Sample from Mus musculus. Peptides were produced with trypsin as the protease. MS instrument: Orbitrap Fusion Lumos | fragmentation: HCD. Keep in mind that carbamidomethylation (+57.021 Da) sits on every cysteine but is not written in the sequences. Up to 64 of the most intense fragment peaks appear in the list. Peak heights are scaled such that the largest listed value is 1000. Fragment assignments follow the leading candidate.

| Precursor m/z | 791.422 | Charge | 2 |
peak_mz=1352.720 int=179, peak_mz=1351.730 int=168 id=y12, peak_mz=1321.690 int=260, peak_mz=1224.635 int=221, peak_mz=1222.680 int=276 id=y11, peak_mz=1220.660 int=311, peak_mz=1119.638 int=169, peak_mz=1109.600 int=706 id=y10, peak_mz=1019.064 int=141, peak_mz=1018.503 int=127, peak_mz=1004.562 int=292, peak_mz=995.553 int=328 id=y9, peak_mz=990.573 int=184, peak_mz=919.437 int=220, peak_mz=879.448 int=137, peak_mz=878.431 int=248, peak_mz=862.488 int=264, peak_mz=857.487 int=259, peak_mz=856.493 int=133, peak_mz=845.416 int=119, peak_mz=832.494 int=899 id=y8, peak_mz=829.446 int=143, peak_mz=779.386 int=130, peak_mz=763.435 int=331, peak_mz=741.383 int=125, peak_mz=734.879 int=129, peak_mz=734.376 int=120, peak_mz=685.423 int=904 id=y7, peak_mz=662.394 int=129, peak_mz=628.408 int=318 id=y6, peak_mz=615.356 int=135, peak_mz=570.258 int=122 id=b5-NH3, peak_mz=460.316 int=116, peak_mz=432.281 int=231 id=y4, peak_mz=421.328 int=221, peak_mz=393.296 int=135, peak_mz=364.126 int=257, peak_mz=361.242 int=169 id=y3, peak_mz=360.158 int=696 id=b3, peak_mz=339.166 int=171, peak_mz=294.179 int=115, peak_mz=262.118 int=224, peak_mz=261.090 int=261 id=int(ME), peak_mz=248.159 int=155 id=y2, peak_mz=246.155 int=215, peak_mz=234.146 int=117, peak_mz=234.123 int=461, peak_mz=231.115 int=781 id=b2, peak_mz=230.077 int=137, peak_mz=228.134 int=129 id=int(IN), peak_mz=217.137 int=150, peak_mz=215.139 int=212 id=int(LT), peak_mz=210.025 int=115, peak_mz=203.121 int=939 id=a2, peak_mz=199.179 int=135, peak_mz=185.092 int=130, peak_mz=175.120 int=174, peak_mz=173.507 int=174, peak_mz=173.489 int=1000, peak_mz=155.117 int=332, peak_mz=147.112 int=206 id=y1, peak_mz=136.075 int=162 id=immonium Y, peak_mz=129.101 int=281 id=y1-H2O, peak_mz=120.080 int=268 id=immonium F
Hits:
1) VMEINYFGPVALTK | 99%
Calculated monoisotopic mass: 1580.8273 Da | Explained intensity: 48% | Cleavages seen: 11 of 13 | Source protein: Dehydrogenase/reductase SDR family member 7B (Dhrs7b, Q99J47) | Location: 160-173 | Organism: Mus musculus | Observed mass: 1580.829 Da | Order not fixed by the main ion series: V1-M2, P9-V10